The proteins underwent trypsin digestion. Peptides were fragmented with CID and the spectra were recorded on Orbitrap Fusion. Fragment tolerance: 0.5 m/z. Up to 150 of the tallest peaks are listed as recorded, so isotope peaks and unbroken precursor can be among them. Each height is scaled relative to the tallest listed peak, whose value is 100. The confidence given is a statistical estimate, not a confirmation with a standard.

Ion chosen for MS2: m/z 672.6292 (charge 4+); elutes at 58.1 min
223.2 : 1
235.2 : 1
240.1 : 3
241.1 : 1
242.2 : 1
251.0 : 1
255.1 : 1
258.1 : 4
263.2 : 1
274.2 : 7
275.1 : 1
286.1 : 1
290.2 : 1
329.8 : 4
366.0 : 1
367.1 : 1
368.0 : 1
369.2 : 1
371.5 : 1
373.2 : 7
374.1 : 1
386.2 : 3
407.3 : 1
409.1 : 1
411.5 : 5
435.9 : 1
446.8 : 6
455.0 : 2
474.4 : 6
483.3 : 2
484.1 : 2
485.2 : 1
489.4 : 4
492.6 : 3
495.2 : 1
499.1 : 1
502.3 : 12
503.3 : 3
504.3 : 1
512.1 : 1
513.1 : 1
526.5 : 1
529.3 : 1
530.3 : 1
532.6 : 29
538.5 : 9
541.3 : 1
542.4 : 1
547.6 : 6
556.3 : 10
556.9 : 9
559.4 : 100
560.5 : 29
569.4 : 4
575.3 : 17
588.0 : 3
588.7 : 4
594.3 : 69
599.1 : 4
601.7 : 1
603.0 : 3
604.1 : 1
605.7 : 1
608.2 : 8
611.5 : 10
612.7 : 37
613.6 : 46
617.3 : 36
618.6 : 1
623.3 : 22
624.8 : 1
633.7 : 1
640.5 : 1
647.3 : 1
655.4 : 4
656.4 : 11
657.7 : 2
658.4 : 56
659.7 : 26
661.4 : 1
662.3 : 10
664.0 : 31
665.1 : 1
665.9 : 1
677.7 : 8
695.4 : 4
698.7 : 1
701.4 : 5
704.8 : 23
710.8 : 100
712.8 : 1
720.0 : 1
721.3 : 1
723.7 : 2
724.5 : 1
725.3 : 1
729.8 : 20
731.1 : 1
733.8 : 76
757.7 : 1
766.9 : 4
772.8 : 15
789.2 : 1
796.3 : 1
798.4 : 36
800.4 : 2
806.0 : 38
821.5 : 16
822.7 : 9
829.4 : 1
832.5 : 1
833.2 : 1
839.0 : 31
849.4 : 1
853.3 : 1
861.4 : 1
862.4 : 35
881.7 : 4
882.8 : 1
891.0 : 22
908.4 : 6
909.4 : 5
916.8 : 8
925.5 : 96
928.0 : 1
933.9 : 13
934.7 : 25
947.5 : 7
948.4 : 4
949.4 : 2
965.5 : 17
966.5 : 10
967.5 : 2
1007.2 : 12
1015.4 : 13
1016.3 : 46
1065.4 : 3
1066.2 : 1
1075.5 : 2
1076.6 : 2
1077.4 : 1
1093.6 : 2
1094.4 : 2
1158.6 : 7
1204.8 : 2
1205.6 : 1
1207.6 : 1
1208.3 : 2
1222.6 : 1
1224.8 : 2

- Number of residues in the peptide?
  A total of 21 residues.

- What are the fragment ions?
  274.2 is y2+, 329.8 is y6++, 373.2 is y3+, 374.1 is y3+ M+1, 411.5 is y7++, 455.0 is y8++, 492.6 is b6++, 502.3 is y4+, 503.3 is y4+ M+1, 538.5 is y10-H2O++, 556.3 is b7++, 559.4 is y5+, 560.5 is y5+ M+1, 612.7 is b8++ or b3+, 658.4 is y6+, 733.8 is b10++, 798.4 is b11++, 821.5 is y7+, 822.7 is y7+ M+1, 862.4 is b12++, 891.0 is b13++, 908.4 is y8+, 909.4 is y8+ M+1, 933.9 is b14++, 947.5 is y9-H2O+, 948.4 is y9-H2O+ M+1, 965.5 is y9+, 966.5 is y9+ M+1, 1015.4 is b15++, 1065.4 is b16++, 1075.5 is y10-H2O+

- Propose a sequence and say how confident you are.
  (tmt)-LLREELQLLQEQGSYVGEVVR
Chance of being right: 99%

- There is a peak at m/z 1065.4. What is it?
  That peak, m/z 1065.4, is b16++: the first 16 residues (LLREELQLLQEQGSYV), charge 2+.

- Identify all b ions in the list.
  b6, b7, b10, b11, b12, b13, b14, b15 and b16.

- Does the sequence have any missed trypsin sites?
  1 missed, following R3.